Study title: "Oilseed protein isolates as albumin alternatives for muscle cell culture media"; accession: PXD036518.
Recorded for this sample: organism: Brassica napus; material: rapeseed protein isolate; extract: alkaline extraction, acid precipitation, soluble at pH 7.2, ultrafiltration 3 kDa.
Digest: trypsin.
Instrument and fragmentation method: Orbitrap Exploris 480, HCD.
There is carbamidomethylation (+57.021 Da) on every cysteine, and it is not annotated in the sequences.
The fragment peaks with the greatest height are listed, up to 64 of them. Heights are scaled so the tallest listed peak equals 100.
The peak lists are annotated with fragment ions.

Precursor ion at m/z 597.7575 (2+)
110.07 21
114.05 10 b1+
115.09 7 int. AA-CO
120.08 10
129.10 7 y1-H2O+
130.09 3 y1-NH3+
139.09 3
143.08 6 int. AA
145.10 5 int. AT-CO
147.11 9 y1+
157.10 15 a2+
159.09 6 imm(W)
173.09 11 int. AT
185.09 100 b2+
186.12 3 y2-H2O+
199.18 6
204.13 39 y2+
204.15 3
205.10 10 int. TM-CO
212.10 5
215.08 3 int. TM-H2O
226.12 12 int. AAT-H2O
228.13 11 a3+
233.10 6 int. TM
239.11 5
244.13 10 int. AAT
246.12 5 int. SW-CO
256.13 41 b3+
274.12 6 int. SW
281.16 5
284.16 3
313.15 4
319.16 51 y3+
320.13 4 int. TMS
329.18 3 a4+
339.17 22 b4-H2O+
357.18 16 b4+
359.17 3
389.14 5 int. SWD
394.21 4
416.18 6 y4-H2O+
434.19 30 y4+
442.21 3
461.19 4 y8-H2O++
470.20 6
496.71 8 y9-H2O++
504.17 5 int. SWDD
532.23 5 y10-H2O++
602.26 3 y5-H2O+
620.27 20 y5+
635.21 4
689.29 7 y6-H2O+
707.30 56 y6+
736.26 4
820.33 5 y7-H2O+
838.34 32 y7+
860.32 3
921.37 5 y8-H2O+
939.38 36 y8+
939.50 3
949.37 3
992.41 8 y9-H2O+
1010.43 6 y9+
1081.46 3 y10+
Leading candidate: (+42.01)-AAATMSWDDGK
Estimated confidence: 99%
Formula: C50H75N13O19S
Theoretical neutral mass: 1193.5023 Da
Mass error: -1.5 ppm
Share of listed intensity explained: 87%